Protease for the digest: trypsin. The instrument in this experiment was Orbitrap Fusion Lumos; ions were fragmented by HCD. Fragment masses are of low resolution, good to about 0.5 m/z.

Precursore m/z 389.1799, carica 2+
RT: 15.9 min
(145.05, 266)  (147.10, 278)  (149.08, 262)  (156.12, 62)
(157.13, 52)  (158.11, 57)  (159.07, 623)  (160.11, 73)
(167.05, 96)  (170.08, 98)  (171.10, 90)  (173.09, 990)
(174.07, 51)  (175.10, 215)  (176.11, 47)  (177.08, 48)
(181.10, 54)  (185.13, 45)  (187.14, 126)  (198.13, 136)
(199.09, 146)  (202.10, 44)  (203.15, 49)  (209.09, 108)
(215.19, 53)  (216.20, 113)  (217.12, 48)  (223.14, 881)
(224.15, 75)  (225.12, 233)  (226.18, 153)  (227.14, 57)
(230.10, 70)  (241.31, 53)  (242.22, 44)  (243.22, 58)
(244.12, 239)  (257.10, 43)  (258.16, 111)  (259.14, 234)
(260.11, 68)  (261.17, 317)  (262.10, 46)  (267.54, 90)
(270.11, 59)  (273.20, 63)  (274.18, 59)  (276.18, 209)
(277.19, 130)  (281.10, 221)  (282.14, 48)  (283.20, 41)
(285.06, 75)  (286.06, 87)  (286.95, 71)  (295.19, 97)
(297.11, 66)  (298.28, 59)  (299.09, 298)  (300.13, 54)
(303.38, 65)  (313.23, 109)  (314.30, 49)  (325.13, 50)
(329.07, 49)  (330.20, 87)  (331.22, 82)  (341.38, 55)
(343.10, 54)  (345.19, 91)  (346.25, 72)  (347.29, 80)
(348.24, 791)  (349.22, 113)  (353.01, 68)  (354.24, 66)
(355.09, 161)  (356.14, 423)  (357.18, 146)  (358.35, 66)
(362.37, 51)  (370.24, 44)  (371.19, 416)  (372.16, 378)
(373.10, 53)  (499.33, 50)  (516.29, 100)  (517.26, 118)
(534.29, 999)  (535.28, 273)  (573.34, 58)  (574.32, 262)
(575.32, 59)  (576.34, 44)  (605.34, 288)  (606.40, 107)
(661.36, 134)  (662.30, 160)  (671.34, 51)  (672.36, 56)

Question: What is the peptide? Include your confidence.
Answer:
- DGAWSNK: 99%

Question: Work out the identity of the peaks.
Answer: 147.10 = y1; 261.17 = y2; 348.24 = y3; 534.29 = y4; 605.34 = y5; 662.30 = y6; 173.09 = b2; 244.12 = b3; 517.26 = b5; 330.20 = y3-H2O; 516.29 = y4-H2O; 145.05 = a2; 216.20 = a3; 159.07 = W immonium; 535.28 = y4 isotope; 606.40 = y5 isotope

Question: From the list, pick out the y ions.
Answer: y1, y2, y3, y4, y5 and y6.

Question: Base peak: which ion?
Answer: At m/z 534.29 the ion is y4, which denotes the last 4 residues (WSNK), charge 1+.

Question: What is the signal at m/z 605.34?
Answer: The ion y5 gives the peak at m/z 605.34; it corresponds to the last 5 residues (AWSNK), charge 1+.